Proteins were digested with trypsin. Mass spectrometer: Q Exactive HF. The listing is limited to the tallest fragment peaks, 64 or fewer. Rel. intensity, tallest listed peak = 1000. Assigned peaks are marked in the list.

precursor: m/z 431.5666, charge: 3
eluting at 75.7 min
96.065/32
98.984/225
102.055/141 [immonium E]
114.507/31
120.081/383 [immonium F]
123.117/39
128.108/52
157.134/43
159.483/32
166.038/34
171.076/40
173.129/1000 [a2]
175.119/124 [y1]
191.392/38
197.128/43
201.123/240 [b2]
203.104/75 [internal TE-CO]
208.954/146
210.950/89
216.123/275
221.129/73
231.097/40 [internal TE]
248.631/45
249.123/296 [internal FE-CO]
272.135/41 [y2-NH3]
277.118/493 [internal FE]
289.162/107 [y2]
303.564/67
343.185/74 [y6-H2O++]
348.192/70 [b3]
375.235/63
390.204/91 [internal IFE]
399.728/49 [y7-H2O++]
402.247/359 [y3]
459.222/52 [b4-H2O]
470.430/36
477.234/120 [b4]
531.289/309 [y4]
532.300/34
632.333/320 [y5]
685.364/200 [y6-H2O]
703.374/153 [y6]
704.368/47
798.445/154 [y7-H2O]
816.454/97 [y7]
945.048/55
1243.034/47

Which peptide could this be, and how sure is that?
{"SIFEIATELNR": "99%"}

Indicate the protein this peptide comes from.
Lipoamide acyltransferase component of branched-chain alpha-keto acid dehydrogenase complex, mitochondrial (DBT, P11181), residues 366 to 376.